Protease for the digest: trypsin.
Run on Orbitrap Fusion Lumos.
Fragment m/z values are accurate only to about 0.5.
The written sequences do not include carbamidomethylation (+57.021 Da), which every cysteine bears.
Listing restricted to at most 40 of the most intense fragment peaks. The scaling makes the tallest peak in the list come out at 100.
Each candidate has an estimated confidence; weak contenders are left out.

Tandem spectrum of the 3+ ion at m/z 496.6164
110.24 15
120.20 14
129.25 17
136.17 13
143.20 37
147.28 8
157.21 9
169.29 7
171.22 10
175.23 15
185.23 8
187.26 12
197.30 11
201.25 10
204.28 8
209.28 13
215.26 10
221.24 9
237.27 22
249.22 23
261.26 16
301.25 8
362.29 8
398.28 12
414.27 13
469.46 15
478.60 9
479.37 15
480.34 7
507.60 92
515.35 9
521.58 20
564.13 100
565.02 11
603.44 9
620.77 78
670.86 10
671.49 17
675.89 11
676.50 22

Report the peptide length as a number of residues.
Length: 14 residues.

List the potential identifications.
M(+15.99)TLLGTALRPAATR (0.99)

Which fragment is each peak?
120.20 is a1; 157.21 is y1-H2O; 175.23 is y1; 221.24 is a2; 249.22 is b2; 362.29 is b3; 414.27 is y12(3+); 507.60 is y10(2+); 515.35 is y5; 564.13 is y11(2+); 620.77 is y12(2+); 670.86 is y13(2+); 671.49 is y6

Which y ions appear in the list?
y1, y5, y6, y10, y11, y12 and y13.

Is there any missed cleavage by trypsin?
No missed sites.

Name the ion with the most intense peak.
The ion y11(2+) gives the peak at m/z 564.13; it corresponds to the last 11 residues (LGTALRPAATR), charge 2+.

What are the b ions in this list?
b2 and b3.